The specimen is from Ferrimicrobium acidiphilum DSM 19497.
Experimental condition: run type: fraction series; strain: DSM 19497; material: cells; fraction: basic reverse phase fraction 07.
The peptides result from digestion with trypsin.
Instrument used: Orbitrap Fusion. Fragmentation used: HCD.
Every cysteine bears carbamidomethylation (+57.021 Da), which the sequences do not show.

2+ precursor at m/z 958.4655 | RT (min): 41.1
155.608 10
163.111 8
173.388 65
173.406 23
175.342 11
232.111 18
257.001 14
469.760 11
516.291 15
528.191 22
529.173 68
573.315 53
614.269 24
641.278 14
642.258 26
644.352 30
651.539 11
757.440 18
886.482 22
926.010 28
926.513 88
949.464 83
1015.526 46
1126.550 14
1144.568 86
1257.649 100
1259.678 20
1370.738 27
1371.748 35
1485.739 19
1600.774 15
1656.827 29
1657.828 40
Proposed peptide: QMGNDILEEELAGPRPF - almost certain, 99%
Modified residues: none; Formula: C83H130N22O28S; Precursor error: +1.0 ppm; Share of listed intensity explained: 68%; Bonds covered: 10 of 16; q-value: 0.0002; From protein: DUF262 domain-containing protein (FEAC_28740, A0A0D8FQI6); Protein positions: 693-709; Species: Ferrimicrobium acidiphilum; Neutral mass: 1914.916 Da; Residues the ladder does not order: Q1-M2, G3-D5, P14-F17
What each peak is:
* 232.111 = a_2
* 516.291 = y_4
* 528.191 = b_5-H2O
* 529.173 = b_5-NH3
* 573.315 = y_5
* 641.278 = b_6-H2O
* 642.258 = b_6-NH3
* 644.352 = y_6
* 757.440 = y_7
* 886.482 = y_8
* 949.464 = prec-H2O^2
* 1015.526 = y_9
* 1126.550 = y_10-H2O
* 1144.568 = y_10
* 1257.649 = y_11
* 1370.738 = y_12
* 1371.748 = y_12 isotope
* 1656.827 = y_15
* 1657.828 = y_15 isotope